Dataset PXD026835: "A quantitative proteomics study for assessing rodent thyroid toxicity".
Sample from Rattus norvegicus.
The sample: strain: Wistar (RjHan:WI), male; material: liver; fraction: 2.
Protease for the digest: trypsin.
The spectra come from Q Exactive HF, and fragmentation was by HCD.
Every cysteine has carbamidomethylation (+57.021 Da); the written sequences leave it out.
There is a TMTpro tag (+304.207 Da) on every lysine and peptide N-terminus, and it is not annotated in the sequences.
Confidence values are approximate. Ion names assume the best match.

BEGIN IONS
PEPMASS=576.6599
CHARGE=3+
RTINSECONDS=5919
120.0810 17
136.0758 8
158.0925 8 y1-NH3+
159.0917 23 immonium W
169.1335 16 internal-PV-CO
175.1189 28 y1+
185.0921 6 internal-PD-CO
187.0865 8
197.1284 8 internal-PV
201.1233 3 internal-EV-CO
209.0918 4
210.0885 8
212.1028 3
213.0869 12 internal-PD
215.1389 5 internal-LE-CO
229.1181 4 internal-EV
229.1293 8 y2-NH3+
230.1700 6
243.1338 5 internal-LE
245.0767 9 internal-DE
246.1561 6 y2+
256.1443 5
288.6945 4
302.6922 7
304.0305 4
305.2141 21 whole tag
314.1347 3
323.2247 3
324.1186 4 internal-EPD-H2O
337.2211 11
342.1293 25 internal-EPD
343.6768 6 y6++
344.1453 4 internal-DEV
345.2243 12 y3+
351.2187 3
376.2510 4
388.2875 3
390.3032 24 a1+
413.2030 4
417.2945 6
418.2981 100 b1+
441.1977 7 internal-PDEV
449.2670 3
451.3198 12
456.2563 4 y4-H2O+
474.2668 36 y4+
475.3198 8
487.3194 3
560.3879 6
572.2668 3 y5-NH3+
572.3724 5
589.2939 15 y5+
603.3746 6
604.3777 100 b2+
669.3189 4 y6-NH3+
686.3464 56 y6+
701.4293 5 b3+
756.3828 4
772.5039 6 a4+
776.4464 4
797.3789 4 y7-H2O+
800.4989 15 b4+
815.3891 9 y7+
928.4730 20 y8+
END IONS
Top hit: LWPVLEPDEVAR [99%]
Modified residues: only the fixed ones; Chemical formula: C74[13C]7H127N17[15N]2O22; Calculated mass: 1726.9579 Da; Error: +0.0 ppm; Share of listed intensity explained: 79%; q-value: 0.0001; From protein: 17-beta-hydroxysteroid dehydrogenase 13 (Hsd17b13, Q5M875); Precursor neutral mass: 1726.958 Da